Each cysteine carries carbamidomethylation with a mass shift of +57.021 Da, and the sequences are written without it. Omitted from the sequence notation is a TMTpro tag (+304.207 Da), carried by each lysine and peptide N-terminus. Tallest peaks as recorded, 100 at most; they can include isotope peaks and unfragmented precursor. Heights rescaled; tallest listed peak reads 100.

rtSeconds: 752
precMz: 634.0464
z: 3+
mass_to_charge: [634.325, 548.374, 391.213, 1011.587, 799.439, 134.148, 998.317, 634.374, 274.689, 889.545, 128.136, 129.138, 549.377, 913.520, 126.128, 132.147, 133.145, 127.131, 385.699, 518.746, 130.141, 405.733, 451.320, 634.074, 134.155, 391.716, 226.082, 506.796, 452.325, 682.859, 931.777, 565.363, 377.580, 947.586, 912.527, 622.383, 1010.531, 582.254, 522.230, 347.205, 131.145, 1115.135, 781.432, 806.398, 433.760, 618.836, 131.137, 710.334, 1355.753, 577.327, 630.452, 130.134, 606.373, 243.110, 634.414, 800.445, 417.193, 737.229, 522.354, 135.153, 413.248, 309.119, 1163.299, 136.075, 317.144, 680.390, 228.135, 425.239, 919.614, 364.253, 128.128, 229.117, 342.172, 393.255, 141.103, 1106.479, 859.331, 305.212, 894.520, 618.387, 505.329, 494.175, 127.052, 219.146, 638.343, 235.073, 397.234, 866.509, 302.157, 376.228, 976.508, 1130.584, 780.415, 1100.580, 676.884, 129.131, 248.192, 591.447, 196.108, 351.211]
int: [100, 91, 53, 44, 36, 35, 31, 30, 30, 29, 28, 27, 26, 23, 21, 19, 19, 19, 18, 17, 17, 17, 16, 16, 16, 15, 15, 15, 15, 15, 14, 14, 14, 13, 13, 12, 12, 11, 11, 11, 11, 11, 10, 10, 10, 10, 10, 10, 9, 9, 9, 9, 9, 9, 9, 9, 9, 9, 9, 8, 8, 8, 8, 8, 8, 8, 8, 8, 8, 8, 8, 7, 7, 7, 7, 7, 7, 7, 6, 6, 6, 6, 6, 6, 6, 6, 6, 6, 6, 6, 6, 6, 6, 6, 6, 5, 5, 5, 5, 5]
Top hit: FLM[+15.9949]SLVNQVPK, probability 99%
PTMs: oxidation on M3; Elemental formula: C75[13C]14H148N16[15N]4O22S; Theoretical neutral mass: 1899.1149 Da; Error: +1.3 ppm; Backbone bonds with an ion: 6 of 10; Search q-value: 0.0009; Source protein: Eukaryotic translation initiation factor 3 subunit F (EIF3F, O00303); Order not fixed by the main ion series: F1-L2, M3-S4, N7-V9
Matched peaks: 548.374 y2, 1011.587 b6, 799.439 b4, 134.148 tag reporter, 274.689 y2 2+, 889.545 y5, 128.136 tag reporter, 129.138 tag reporter, 549.377 y2 13C, 126.128 tag reporter, 132.147 tag reporter, 133.145 tag reporter, 127.131 tag reporter, 130.141 tag reporter, 451.320 y1, 134.155 tag reporter, 565.363 b2, 947.586 b6-CH4SO, 912.527 b5, 131.145 tag reporter, 781.432 b4-H2O, 131.137 tag reporter, 130.134 tag reporter, 800.445 b4 13C, 135.153 tag reporter, 128.128 tag reporter, 305.212 cleaved tag, 894.520 b5-H2O, 129.131 tag reporter

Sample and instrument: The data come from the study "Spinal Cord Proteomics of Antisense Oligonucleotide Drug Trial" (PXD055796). Organism(s): Homo sapiens. Experimental condition: run type: fraction series; material: spinal cord tissue; extract: high-pH reversed-phase peptide fraction; fraction: 62. The peptides result from digestion with trypsin. Acquisition details: instrument Orbitrap Astral, fragmentation HCD.